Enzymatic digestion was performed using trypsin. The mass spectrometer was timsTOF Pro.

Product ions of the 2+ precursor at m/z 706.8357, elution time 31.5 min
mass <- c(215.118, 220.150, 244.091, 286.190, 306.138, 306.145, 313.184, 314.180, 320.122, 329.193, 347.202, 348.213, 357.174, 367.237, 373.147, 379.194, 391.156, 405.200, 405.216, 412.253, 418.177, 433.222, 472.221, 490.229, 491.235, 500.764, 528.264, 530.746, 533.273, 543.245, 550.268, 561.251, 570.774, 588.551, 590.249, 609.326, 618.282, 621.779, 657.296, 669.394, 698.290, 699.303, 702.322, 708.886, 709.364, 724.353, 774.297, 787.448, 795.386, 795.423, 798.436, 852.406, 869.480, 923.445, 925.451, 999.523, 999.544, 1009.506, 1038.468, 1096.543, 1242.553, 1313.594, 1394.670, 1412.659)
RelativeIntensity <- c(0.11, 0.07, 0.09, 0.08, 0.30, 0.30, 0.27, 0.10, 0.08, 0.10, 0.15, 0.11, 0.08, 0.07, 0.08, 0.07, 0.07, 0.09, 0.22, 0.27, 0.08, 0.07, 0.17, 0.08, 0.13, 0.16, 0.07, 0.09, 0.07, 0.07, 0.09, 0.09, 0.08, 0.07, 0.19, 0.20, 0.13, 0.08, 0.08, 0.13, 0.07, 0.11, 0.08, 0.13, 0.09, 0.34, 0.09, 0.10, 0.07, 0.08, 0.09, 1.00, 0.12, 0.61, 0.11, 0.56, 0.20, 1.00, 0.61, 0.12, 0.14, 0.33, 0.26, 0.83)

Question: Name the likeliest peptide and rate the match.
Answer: VAGFDAGADDYLAK, almost certain, 99%

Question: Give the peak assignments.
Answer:
244.091,int. DAG
320.122,int. GFD
472.221,b5-H2O
490.229,b5
609.326,y5
618.282,b7
621.779,y12^2
657.296,y13^2
724.353,y6
795.386,y7
852.406,y8
923.445,y9
1038.468,y10
1242.553,y12
1313.594,y13
1412.659,parent

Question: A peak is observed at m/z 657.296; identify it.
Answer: Ion y13^2 is the peak at m/z 657.296: the last 13 residues (AGFDAGADDYLAK), charge 2+.

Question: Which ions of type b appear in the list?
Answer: b5 and b7.

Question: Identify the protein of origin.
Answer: Two-component response regulator (CCNA_02854, A0A0H3CBM5), residues 88 to 101.

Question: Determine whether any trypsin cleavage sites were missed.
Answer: None.